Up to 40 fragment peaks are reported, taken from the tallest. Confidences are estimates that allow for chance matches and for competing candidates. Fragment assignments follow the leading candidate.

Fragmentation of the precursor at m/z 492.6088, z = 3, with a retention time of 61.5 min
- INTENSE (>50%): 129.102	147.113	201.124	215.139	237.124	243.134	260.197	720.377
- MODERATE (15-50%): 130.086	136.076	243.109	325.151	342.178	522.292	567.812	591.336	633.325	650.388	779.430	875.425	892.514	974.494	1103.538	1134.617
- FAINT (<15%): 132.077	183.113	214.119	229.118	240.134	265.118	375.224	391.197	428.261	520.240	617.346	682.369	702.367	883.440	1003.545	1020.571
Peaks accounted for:
| m/z | ion |
|---|---|
| 215.139 | a2 |
| 260.197 | y2 |
| 147.113 | y1 |
| 243.134 | b2 |
| 129.102 | y1-H2O |
| 201.124 | internal-EV-CO |
| 892.514 | y7 |
| 130.086 | y1-NH3 |
| 779.430 | y6 |
| 243.109 | internal-NQ |
| 342.178 | internal-VNQ |
| 650.388 | y5 |
| 522.292 | y4 |
| 567.812 | y9++ |
| 1134.617 | y9 |
| 214.119 | internal-VN |
| 617.346 | y10++ |
| 520.240 | internal-EKFD |
| 1020.571 | y8 |
| 1003.545 | y8-NH3 |
| 391.197 | internal-KFD |
| 375.224 | y3 |
| 229.118 | internal-EV |
ID: LEVNQLEKFDIK (confidence 99%)
Mods: none
Elemental formula: C67H110N16O21
Matched intensity: 68%
Bond coverage: 10 of 11
Taxon: Homo sapiens
Order taken from the database: L1-E2

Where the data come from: Biological source: Homo sapiens. Recorded for this sample: clinical group: histologically normal; time: fetal; material: gut; extract: basic reversed-phase peptide fractionation; method: basic reversed-phase fractionation, LTQ Orbitrap Elite; fraction: 10. Which fragmentation method? HCD.